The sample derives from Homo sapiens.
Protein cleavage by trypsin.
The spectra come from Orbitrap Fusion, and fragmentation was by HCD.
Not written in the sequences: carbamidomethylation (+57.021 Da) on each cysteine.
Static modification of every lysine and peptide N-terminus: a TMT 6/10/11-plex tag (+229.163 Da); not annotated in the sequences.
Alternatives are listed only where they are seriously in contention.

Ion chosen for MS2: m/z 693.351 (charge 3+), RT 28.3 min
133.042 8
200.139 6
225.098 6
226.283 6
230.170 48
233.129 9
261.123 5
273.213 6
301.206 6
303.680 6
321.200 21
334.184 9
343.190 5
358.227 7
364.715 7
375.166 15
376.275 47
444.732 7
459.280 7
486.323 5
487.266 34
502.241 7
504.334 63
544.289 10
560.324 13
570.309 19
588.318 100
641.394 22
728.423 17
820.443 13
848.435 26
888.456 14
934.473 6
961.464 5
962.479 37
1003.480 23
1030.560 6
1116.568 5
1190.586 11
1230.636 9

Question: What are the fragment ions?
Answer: [(133.042, "C(cam) immonium"), (225.098, "SH internal"), (230.170, "intact tag"), (233.129, "PY-28 internal"), (261.123, "PY internal"), (273.213, "a1"), (301.206, "b1"), (321.200, "y3^2"), (358.227, "b2"), (364.715, "y4^2"), (375.166, "PYN internal"), (376.275, "y1"), (444.732, "y5^2"), (459.280, "a3"), (486.323, "y2-18"), (487.266, "b3"), (502.241, "y6^2"), (504.334, "y2"), (560.324, "a4"), (570.309, "b4-18"), (588.318, "b4"), (641.394, "y3"), (728.423, "y4"), (820.443, "a6"), (848.435, "b6"), (888.456, "y5"), (962.479, "b7"), (1003.480, "y6"), (1116.568, "y7"), (1190.586, "b9")]

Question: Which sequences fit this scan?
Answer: AGETPYNIDCSHQK
How sure: almost certain, 99%

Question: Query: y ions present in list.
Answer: y1, y2, y3, y4, y5, y6 and y7.